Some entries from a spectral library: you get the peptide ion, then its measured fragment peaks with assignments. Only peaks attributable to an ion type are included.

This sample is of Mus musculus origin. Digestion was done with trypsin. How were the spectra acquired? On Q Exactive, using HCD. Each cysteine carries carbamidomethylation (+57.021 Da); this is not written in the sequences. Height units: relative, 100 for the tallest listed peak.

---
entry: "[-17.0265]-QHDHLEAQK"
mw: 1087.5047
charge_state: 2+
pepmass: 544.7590
Mz: [129.10, 501.18, 743.31, 147.11, 130.09, 473.19, 814.35, 258.14, 614.27, 249.10, 221.10, 364.13, 257.16, 586.27, 275.17, 346.21, 588.33, 725.40, 475.25, 372.16]
rel: [100, 50, 46, 41, 34, 30, 26, 24, 24, 23, 23, 19, 14, 13, 6, 6, 5, 5, 4, 4]
assignment: ["y1-H2O", "b4", "b6", "y1", "y1-NH3", "a4", "b7", "y2-NH3", "b5", "b2", "a2", "b3", "y2-H2O", "a5", "y2", "y3", "y5", "y6", "y4", "b6++"]
Match probability: 99%

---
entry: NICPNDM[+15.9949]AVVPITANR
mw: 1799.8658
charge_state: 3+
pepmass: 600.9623
Mz: [671.38, 461.25, 200.14, 770.46, 175.12, 183.15, 574.33, 336.20, 714.29, 487.16, 228.13, 545.21, 654.36, 211.14, 388.16, 869.51]
rel: [100, 27, 22, 18, 16, 16, 13, 7, 7, 7, 7, 5, 5, 5, 4, 4]
assignment: ["y6", "y4", "a2", "y7", "y1", "int(PI-CO)", "y5", "y6++", "b6", "int(CPND)", "b2", "int(PNDM[+15.9949]A)", "y6-NH3", "int(PI)", "b3", "y8"]
Match probability: 99%

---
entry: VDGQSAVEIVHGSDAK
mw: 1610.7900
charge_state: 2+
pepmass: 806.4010
Mz: [614.29, 955.48, 1212.62, 1054.55, 477.23, 713.36, 215.10, 1125.59, 129.10, 218.15, 826.44, 147.11, 397.15, 301.11, 186.09, 937.47, 596.28, 187.11, 258.14, 130.09, 240.13, 387.19, 272.12, 420.21, 558.25, 173.06, 540.24, 400.18, 273.12, 333.18, 255.11, 1036.54, 1194.62, 382.17, 159.08]
rel: [100, 64, 59, 58, 58, 53, 42, 38, 38, 37, 37, 25, 23, 22, 21, 20, 19, 16, 15, 14, 13, 11, 11, 11, 10, 10, 9, 9, 8, 8, 8, 8, 7, 7, 7]
assignment: ["y6", "y9", "y12", "y10", "y5", "y7", "b2", "y11", "y1-H2O", "y2", "y8", "y1", "int(HGSD)", "int(DGQ)", "int(GQ)", "y9-H2O", "y6-H2O", "a2", "int(SAV)", "y1-NH3", "int(SAV-H2O)", "int(SAVE)", "b3", "y4", "b6", "int(DG)", "b6-H2O", "b4", "int(GQS)", "y3", "int(GQS-H2O)", "y10-H2O", "y12-H2O", "b4-H2O", "int(SA)"]
Match probability: 99%

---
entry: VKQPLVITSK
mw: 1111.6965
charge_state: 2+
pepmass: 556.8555
Mz: [129.10, 757.48, 356.23, 310.21, 228.17, 211.14, 335.19, 868.51, 448.28, 234.15, 867.53, 547.34, 423.30, 885.54, 147.11, 210.16, 130.09, 660.42, 434.27, 185.16, 524.34, 213.16, 314.21, 338.22, 430.26, 739.47]
rel: [100, 47, 27, 25, 22, 21, 18, 15, 14, 11, 9, 8, 7, 6, 4, 3, 3, 3, 3, 3, 2, 2, 2, 2, 2, 2]
assignment: ["y1-H2O", "y7", "b3", "int(PLV)", "b2", "b2-NH3", "y3", "y8-NH3", "y4", "y2", "y8-H2O", "y5", "int(PLVI)", "y8", "y1", "b2-H2O", "y1-NH3", "y6", "y8-H2O++", "int(LV-CO)", "int(PLVIT)", "int(LV)", "int(VIT)", "b3-H2O", "y4-H2O", "y7-H2O"]
Match probability: 99%